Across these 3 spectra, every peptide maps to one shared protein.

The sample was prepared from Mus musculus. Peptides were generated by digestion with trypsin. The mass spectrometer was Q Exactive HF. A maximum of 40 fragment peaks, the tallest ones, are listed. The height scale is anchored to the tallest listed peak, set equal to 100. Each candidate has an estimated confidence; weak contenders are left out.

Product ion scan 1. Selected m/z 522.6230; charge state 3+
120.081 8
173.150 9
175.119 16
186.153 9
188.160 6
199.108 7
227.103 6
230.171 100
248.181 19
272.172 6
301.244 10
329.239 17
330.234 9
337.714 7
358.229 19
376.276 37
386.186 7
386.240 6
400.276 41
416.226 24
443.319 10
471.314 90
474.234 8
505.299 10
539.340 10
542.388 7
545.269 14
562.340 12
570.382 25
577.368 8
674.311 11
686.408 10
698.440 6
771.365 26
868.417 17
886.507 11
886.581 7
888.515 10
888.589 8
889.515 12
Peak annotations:
* 175.119 = y1+
* 199.108 = internal PE-CO
* 227.103 = internal PE
* 230.171 = whole tag
* 301.244 = a1+
* 329.239 = b1+
* 386.186 = y7++
* 400.276 = b2+
* 416.226 = y4+
* 443.319 = a3+
* 471.314 = b3+
* 542.388 = a4+
* 545.269 = y5+
* 570.382 = b4+
* 674.311 = y6+
* 698.440 = b5+
* 771.365 = y7+
* 868.417 = y8+
Candidate: [+229.1629]-VAAVQPPEEGPSR (prob. 0.99)

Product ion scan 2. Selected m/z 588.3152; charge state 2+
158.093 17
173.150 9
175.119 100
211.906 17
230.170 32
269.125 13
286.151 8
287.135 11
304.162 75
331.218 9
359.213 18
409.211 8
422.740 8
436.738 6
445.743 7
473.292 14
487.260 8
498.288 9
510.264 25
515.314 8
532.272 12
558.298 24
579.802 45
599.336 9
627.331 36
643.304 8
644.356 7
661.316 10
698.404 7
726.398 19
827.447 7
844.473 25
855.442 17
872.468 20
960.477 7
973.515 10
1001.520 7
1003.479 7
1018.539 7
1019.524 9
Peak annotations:
* 158.093 = y1-NH3+
* 175.119 = y1+
* 230.170 = whole tag
* 286.151 = y2-H2O+
* 287.135 = y2-NH3+
* 304.162 = y2+
* 331.218 = a1+
* 359.213 = b1+
* 409.211 = y6++
* 436.738 = b5++
* 498.288 = b2-NH3+
* 515.314 = b2+
* 532.272 = y4+
* 579.802 = parent-NH3++
* 627.331 = b3-NH3+
* 643.304 = y5-H2O+
* 644.356 = b3+
* 661.316 = y5+
* 726.398 = b4-NH3+
* 844.473 = a5+
* 855.442 = b5-NH3+
* 872.468 = b5+
Candidate: [+229.1629]-EREVEER (prob. 0.99)

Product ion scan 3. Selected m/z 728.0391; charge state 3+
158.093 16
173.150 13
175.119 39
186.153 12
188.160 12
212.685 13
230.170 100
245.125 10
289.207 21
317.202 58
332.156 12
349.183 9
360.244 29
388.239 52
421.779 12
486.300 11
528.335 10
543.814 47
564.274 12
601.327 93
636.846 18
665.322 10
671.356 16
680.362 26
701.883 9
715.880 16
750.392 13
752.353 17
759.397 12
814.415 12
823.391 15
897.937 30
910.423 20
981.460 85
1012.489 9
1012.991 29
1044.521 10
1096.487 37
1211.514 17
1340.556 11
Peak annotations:
* 158.093 = y1-NH3+
* 175.119 = y1+
* 230.170 = whole tag
* 245.125 = y2-NH3+
* 289.207 = a1+
* 317.202 = b1+
* 332.156 = y3-NH3+
* 349.183 = y3+
* 360.244 = a2+
* 388.239 = b2+
* 421.779 = b4++
* 486.300 = b5++
* 543.814 = b6++
* 564.274 = y5+
* 601.327 = b7++
* 636.846 = b8++
* 665.322 = y6+
* 671.356 = b9-H2O++
* 680.362 = b9++
* 715.880 = b10++
* 750.392 = b11-H2O++
* 752.353 = y7+
* 759.397 = b11++
* 814.415 = internal PK[+229.1629]EDD
* 823.391 = y8+
* 897.937 = y15++
* 910.423 = y9+
* 981.460 = y10+
* 1096.487 = y11+
* 1211.514 = y12+
* 1340.556 = y13+
Candidate: [+229.1629]-SAPK[+229.1629]EDDASASTSQSSR (prob. 0.99)

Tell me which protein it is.
Eukaryotic translation initiation factor 4B (Eif4b, Q8BGD9).

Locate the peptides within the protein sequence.
SAPKEDDASASTSQSSR (340-356), EREVEER (373-379), VAAVQPPEEGPSR (512-524).

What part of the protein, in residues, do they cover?
Covered residues: 37/611 (6%).